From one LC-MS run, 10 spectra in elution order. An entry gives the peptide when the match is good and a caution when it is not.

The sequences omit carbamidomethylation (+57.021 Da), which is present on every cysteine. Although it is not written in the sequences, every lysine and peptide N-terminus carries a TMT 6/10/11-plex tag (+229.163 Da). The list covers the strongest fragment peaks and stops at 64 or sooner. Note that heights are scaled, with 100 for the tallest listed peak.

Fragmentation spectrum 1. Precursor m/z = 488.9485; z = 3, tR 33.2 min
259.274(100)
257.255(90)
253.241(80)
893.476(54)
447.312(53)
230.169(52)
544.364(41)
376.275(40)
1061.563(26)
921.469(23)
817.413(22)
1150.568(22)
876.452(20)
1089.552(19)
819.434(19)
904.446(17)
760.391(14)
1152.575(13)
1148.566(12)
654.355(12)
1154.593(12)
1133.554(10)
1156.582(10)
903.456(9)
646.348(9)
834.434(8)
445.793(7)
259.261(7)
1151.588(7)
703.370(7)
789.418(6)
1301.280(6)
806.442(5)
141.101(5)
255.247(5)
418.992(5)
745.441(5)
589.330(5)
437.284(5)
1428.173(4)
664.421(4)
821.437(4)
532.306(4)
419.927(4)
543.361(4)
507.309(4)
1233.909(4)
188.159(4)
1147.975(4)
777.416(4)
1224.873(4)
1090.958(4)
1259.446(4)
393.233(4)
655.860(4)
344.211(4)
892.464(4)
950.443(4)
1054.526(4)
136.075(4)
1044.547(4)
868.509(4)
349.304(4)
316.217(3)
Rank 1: no reliable match
Observed mass: 1463.824 Da

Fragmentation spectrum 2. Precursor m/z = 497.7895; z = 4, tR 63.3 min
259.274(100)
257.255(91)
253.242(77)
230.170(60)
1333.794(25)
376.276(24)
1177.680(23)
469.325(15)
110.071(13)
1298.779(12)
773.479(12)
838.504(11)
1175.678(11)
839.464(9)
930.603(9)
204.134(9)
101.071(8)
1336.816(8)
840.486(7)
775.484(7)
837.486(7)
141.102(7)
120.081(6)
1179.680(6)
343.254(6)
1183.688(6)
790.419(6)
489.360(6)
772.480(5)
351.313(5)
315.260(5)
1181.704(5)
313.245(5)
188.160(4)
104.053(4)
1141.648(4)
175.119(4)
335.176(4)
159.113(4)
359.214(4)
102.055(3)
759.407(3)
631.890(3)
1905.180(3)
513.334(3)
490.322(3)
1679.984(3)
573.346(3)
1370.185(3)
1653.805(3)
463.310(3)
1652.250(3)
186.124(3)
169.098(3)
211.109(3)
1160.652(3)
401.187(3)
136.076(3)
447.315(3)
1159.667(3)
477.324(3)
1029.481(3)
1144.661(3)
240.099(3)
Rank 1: not identified
Observed mass: 1987.129 Da

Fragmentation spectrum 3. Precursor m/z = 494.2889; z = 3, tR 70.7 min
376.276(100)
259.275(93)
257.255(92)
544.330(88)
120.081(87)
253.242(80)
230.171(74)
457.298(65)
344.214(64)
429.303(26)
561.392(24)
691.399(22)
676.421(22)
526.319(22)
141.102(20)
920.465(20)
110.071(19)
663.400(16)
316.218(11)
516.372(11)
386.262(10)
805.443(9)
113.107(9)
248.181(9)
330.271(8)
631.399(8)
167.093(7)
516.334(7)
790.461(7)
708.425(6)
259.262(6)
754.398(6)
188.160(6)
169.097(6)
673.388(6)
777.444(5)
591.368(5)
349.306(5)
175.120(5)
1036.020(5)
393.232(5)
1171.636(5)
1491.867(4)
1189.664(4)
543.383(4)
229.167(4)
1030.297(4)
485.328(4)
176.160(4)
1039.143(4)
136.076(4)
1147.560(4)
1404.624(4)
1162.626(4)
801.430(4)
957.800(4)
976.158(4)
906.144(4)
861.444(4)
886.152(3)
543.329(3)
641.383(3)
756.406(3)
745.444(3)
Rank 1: NSLFNSNVK (prob. 45%); alternatively NLSFNSNVK (prob. 25%); alternatively something unlisted (prob. 30%)
Observed mass: 1479.845 Da
Annotation under the best match: 376.276 is y1+ +K, 676.421 is y4+ +SNV, 790.461 is y5+ +N, 344.214 is b1+ +N, 544.330 is b3+ +SL, 691.399 is b4+ +F, 805.443 is b5+ +N, 526.319 is b3-H2O+, 673.388 is b4-H2O+, 316.218 is a1+, 516.334 is a3+, 663.400 is a4+, 777.444 is a5+, 120.081 is Imm-F, 230.171 is whole tag

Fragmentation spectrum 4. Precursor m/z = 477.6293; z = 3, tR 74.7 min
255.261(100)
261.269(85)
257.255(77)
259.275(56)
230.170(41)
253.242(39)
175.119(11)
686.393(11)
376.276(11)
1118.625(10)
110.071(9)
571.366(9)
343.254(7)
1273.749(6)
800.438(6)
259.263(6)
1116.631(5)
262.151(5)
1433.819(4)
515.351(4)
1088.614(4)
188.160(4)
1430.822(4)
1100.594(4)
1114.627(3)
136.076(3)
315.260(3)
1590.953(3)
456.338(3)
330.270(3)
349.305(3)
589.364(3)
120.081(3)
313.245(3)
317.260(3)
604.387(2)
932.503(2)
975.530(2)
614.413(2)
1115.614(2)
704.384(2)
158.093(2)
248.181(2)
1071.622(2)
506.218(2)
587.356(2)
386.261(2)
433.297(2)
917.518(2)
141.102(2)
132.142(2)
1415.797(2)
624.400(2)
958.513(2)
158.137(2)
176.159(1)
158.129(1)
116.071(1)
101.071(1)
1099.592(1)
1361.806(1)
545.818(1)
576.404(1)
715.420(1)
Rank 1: LLKEQADR (prob. 40%); alternatively something unlisted (prob. 60%)
Observed mass: 1429.866 Da
Annotation: 175.119 is y1+ +R, 975.530 is y6+, 1088.614 is y7+ +L, 343.254 is b1+ +L, 456.338 is b2+ +L, 571.366 is b6++, 158.093 is y1-NH3+, 958.513 is y6-NH3+, 315.260 is a1+, 101.071 is Imm-Q, 230.170 is whole tag

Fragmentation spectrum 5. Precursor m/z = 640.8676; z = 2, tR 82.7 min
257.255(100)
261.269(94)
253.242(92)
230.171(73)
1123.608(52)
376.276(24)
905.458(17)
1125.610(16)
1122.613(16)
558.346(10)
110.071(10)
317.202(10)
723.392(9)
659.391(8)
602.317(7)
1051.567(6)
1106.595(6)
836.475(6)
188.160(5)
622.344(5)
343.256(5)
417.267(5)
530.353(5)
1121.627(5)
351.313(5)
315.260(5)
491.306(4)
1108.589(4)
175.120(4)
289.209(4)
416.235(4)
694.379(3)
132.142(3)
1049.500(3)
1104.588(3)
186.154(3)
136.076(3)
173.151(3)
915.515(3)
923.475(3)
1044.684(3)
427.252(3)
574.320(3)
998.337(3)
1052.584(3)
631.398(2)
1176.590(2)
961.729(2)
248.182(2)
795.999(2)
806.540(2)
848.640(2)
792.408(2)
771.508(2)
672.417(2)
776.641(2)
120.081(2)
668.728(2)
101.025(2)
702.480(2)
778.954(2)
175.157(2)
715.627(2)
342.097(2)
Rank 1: SQLTMDK (prob. 90%)
Modifications: only the fixed ones
Observed mass: 1279.721 Da
Stretches of unproven order: none
Annotation: 376.276 is y1+ +K, 491.306 is y2+ +D, 622.344 is y3+ +M, 723.392 is y4+ +T, 836.475 is y5+ +L, 317.202 is b1+ +S, 558.346 is b3+ +QL, 659.391 is b4+ +T, 905.458 is b6+ +MD, 427.252 is b2-H2O+, 289.209 is a1+, 417.267 is a2+, 530.353 is a3+, 631.398 is a4+, 230.171 is whole tag

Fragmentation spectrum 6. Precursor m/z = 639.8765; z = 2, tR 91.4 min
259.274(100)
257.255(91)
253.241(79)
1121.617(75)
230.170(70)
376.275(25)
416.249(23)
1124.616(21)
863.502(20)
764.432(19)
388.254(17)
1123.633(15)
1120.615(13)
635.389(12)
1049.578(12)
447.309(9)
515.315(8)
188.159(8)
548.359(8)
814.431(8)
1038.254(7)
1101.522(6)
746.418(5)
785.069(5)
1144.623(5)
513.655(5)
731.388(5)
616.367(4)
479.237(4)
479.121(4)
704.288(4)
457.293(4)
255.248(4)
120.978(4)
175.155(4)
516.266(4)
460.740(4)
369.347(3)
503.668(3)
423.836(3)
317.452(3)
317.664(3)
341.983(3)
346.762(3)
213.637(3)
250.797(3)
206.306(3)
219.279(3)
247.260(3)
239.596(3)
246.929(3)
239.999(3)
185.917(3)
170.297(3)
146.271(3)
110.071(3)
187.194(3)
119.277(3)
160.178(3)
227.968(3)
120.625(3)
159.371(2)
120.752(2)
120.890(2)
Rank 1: WISDTAK (prob. 55%); alternatively something unlisted (prob. 45%)
Observed mass: 1277.738 Da
Annotation: 376.275 is y1+ +K, 447.309 is y2+ +A, 548.359 is y3+ +T, 863.502 is y6+ +ISD, 416.249 is b1+ +W, 616.367 is b3+ +IS, 731.388 is b4+ +D, 814.431 is b5-H2O+, 388.254 is a1+, 230.170 is whole tag

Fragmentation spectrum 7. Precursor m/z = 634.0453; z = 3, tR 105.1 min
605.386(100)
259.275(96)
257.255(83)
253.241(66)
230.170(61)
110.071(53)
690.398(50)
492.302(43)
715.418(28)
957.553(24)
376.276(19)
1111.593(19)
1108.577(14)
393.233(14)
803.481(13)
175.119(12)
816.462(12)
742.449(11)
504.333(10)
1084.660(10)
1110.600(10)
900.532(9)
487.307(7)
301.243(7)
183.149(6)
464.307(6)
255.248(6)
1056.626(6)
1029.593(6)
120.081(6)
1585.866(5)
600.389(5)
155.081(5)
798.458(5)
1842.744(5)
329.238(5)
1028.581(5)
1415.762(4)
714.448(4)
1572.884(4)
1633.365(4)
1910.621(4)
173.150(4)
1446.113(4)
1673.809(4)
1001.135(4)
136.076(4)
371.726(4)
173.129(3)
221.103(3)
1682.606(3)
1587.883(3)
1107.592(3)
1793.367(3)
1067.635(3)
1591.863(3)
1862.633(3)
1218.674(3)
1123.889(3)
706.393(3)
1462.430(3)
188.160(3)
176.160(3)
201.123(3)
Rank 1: VTGLDTPIKVNER (prob. 75%); alternatively something unlisted (prob. 25%)
Observed mass: 1899.114 Da
Annotation: 175.119 is y1+ +R, 1084.660 is y7+, 329.238 is b1+ +V, 487.307 is b3+ +TG, 600.389 is b4+ +L, 715.418 is b5+ +D, 816.462 is b6+ +T, 1067.635 is y7-NH3+, 798.458 is b6-H2O+, 301.243 is a1+, 230.170 is whole tag

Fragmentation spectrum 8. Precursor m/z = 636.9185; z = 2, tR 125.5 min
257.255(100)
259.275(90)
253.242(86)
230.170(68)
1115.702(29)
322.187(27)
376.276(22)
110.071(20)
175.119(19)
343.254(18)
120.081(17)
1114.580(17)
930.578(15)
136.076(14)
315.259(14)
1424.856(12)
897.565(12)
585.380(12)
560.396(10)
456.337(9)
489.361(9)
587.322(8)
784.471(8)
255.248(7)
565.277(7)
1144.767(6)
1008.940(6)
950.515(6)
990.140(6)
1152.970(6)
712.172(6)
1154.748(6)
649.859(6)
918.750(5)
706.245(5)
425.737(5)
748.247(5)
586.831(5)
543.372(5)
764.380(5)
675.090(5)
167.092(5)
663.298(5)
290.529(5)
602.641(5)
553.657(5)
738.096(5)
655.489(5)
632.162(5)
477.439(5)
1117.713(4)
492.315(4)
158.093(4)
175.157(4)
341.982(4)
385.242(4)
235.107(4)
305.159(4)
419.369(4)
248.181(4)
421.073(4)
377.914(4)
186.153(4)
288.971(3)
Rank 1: ILEQALK (prob. 35%); alternatively LLEQALK (prob. 35%); alternatively something unlisted (prob. 30%)
Observed mass: 1271.822 Da
Annotation under the best match: 376.276 is y1+ +K, 489.361 is y2+ +L, 560.396 is y3+ +A, 930.578 is y6+ +LEQ, 343.254 is b1+ +I, 456.337 is b2+ +L, 585.380 is b3+ +E, 784.471 is b5+ +QA, 897.565 is b6+ +L, 543.372 is y3-NH3+, 315.259 is a1+, 230.170 is whole tag

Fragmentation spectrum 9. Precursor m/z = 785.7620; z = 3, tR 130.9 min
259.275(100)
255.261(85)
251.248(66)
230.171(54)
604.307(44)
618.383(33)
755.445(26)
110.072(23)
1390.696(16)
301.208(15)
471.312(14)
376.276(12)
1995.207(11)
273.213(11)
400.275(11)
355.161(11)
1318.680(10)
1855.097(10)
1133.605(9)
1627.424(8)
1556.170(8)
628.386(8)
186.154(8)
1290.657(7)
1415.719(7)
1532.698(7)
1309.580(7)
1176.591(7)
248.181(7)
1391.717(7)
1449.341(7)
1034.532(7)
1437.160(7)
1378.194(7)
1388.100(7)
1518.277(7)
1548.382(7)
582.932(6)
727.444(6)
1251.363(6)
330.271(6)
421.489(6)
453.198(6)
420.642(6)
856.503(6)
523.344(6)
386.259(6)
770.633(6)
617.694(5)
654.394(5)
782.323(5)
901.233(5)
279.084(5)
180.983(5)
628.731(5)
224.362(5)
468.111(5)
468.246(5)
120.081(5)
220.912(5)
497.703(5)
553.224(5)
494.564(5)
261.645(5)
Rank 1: unassigned
Observed mass: 2354.264 Da

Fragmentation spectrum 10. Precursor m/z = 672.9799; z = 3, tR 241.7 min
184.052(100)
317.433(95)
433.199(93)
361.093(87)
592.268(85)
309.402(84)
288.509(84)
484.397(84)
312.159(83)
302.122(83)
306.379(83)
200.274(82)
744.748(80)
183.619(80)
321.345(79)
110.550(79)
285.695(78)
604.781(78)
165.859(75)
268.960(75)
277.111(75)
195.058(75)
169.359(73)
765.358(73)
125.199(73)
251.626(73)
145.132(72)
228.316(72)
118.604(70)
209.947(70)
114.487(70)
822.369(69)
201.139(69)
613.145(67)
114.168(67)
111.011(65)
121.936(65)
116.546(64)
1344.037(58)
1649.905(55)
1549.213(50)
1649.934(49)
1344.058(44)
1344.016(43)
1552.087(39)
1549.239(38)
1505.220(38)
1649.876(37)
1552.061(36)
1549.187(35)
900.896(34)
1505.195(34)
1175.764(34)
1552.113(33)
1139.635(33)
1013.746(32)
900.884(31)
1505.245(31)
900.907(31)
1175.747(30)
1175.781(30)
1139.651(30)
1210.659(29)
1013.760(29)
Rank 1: unknown
Observed mass: 2015.918 Da

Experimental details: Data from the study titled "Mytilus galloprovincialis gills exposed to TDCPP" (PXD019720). The sample was taken from Mytilus galloprovincialis. Sample conditions: run type: fraction series; material: gills; mixed conditions: control, solvent control (acetone) and TDCPP 10 µg/L at 7 and 28 days; extract: high pH reversed-phase peptide fraction; fraction: fraction 5. Digestion of the proteins employed trypsin. These spectra were measured on LTQ Orbitrap Elite.